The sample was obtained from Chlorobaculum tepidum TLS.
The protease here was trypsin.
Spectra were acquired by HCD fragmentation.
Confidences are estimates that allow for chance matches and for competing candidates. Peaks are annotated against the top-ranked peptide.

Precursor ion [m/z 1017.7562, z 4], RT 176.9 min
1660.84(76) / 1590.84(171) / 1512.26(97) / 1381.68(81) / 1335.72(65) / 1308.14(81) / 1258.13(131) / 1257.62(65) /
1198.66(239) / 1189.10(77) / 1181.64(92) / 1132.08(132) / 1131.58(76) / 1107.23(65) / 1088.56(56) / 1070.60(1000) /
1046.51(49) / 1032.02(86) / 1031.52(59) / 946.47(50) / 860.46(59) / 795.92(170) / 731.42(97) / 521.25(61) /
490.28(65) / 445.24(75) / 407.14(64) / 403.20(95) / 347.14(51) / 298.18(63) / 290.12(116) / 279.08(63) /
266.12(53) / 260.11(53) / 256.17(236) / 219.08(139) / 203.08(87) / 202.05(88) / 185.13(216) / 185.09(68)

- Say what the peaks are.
  y4 (490.28), y6 (731.42), y7 (860.46), y9 (1070.60), y10 (1198.66), y11 (1335.72), y14 (1590.84), y14^2 (795.92), y17^2 (946.47), y19^2 (1031.52), y21^2 (1131.58), y22^2 (1189.10), y23^2 (1257.62), y24^2 (1308.14), y25^2 (1381.68), y30^3 (1107.23), b2 (185.13), b3 (256.17), b4 (403.20), b10 (1046.51), y10-17 (1181.64), internal SP (185.09), internal AM (203.08), internal AM[Oxidation] (219.08), internal MQ (260.11), internal HQ (266.12), internal M[Oxidation]M (279.08), internal AAM[Oxidation] (290.12), internal PSI (298.18), internal MQS (347.14), internal M[Oxidation]MQ (407.14), internal PSIF (445.24), y19^2 13C (1032.02), y21^2 13C (1132.08), y23^2 13C (1258.13)

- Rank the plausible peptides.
  IAAM[Oxidation]MQSPSIFIFTHDSIGLGEDGPTHQPIEQLAMLR
Confidence: 85%
Not ruled out: IAAMM[Oxidation]QSPSIFIFTHDSIGLGEDGPTHQPIEQLAMLR (15%)